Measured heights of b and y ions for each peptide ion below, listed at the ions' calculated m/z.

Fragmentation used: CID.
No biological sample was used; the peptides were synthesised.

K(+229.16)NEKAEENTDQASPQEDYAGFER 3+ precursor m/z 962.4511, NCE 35
304.162  0.010 = y2; 451.230  0.050 = y3
472.308  0.010 = b2; 508.251  0.050 = y4
529.788  0.040 = b7++; 557.744  0.010 = y9++
579.289  0.060 = y5; 601.351  0.010 = b3
606.270  0.080 = y10++; 637.333  0.110 = b9++
649.786  0.020 = y11++; 685.305  0.020 = y12++
694.846  1.000 = b10++; 729.446  0.020 = b4
742.352  0.310 = y6; 749.334  0.020 = y13++
758.876  0.480 = b11++; 794.394  0.490 = b12++
800.483  0.020 = b5; 806.847  0.020 = y14++
837.910  0.510 = b13++; 857.379  0.130 = y7
886.437  0.060 = b14++; 914.393  0.150 = y16++
929.525  0.040 = b6; 978.914  0.030 = y17++
986.421  0.050 = y8; 1014.987  0.110 = b16++
1072.501  0.210 = b17++; 1114.480  0.040 = y9
1143.001  0.010 = y20++; 1154.032  0.070 = b18++
1189.551  0.060 = b19++; 1207.523  0.040 = y21++
1211.533  0.400 = y10; 1218.062  0.010 = b20++
1273.659  0.030 = b9; 1291.596  0.030 = b21++
1298.565  0.170 = y11; 1356.117  0.130 = b22++
1369.602  0.080 = y12; 1388.686  0.060 = b10
1497.661  0.070 = y13; 1516.744  0.010 = b11
1587.781  0.030 = b12; 1674.813  0.020 = b13

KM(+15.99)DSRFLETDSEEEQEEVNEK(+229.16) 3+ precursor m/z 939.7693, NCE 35
359.718  0.010 = y4++; 376.276  0.260 = y1
488.761  0.010 = y6++; 505.318  0.120 = y2
552.790  0.050 = y7++; 562.774  0.090 = b9++
617.312  0.010 = y8++; 619.361  0.530 = y3
620.287  1.000 = b10++; 663.803  0.010 = b11++
681.833  0.010 = y9++; 718.430  0.360 = y4
728.325  0.160 = b12++; 746.354  0.040 = y10++
792.846  0.210 = b13++; 847.472  0.360 = y5
857.367  0.350 = b14++; 894.450  0.020 = b7
897.908  0.030 = y13++; 921.397  0.180 = b15++
976.515  0.190 = y6; 985.918  0.280 = b16++
1018.971  0.410 = y15++; 1050.439  0.490 = b17++
1092.505  0.020 = y16++; 1099.973  0.270 = b18++
1104.573  0.170 = y7; 1124.541  0.040 = b9
1156.995  0.130 = b19++; 1214.072  0.030 = y18++
1221.516  0.270 = b20++; 1233.616  0.090 = y8
1239.567  0.050 = b10; 1345.103  0.050 = y20++
1362.659  0.070 = y9; 1455.642  0.020 = b12
1491.701  0.020 = y10; 1578.733  0.390 = y11
1584.685  0.010 = b13; 1693.760  0.030 = y12

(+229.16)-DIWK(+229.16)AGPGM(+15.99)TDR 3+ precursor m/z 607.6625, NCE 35
345.197  0.167 = b1; 501.313  0.333 = b4++
536.831  0.333 = b5++; 565.342  0.333 = b6++
738.895  0.167 = y11++; 823.934  1.000 = b11++

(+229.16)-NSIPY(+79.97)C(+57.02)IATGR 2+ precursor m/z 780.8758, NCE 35
232.140  0.010 = y2; 333.188  0.060 = y3
344.213  0.130 = b1; 404.225  0.040 = y4
431.245  0.280 = b2; 509.215  0.020 = y8++
517.309  0.040 = y5; 544.329  0.530 = b3
609.273  0.020 = y10++; 641.382  0.020 = b4
677.340  0.040 = y6; 920.370  0.030 = y7
1017.422  1.000 = y8; 1044.442  0.030 = b6
1130.506  0.160 = y9; 1157.526  0.050 = b7
1217.538  0.130 = y10; 1228.563  0.090 = b8
1386.633  0.080 = b10